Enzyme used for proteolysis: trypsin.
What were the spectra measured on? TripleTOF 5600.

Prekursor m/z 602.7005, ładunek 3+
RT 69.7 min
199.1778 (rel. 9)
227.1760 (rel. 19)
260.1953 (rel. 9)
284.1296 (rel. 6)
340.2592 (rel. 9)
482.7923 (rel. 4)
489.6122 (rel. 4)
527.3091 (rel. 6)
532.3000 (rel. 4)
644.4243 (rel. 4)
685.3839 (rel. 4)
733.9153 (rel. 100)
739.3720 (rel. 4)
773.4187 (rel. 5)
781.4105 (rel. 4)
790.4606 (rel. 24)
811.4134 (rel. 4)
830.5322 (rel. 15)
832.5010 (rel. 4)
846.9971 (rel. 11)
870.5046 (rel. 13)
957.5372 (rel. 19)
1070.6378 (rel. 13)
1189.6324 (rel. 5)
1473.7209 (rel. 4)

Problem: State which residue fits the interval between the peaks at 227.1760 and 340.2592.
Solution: The observed gap, 113.0832, agrees with the residue mass of leucine or isoleucine (L/I), 113.0841.

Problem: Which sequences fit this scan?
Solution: ILIPWLLSPERLDIK
Reliability: very strong, 99%

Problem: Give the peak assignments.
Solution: 199.1778 is a2, 227.1760 is b2, 260.1953 is y2, 340.2592 is b3, 489.6122 is y12+++, 527.3091 is y9-NH3++, 685.3839 is y11++, 733.9153 is y12++, 790.4606 is y13++, 846.9971 is y14++, 870.5046 is y7, 957.5372 is y8, 1070.6378 is y9